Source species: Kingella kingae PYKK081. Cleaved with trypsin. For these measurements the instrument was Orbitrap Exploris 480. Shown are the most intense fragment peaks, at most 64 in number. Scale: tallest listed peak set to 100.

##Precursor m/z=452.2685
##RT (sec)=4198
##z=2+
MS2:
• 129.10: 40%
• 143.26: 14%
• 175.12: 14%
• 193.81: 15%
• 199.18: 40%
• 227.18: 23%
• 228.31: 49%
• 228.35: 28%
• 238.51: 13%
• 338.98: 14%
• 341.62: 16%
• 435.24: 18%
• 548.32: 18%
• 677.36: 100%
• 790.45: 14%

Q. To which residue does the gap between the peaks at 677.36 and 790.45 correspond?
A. Peak-to-peak difference 113.09; matches leucine or isoleucine (L/I), residue mass 113.08.

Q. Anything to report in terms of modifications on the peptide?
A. Modifications to report: none.

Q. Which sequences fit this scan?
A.
1. LLELPYR (confidence 99%)

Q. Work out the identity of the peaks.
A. {"y5": 677.36, "a2": 199.18, "b2": 227.18, "y3": 435.24, "y4": 548.32, "y1": 175.12, "y6": 790.45}